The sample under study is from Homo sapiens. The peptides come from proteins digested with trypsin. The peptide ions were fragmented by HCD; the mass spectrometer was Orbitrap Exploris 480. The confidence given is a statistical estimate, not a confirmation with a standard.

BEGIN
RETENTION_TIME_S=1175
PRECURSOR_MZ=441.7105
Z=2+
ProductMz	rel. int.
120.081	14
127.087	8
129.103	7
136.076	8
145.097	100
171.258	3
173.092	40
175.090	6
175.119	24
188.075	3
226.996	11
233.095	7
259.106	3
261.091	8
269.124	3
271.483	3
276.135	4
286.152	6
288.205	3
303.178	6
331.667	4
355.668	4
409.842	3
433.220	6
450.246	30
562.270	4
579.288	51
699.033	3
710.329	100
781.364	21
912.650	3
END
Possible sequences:
1) TAMEFQR: 99%
Modifications: none; Formula: C37H59N11O12S; Monoisotopic mass: 881.4065 Da; Matched intensity: 85%; Protein match: SWI/SNF-related matrix-associated actin-dependent regulator of chromatin subfamily A member 1 (SMARCA1, P28370); Residues: 996-1002; Taxon: Homo sapiens; Neutral mass: 881.406 Da; Order taken from the database: none
Assigned peaks:
- y5, 710.329
- a2, 145.097
- y4, 579.288
- b2, 173.092
- y3, 450.246
- y1, 175.119
- y6, 781.364
- imm(F), 120.081
- internal ME, 261.091
- internal ME-CO, 233.095
- y3-NH3, 433.220
- y2, 303.178
- y2-NH3, 286.152
- y5^2+, 355.668
- a3, 276.135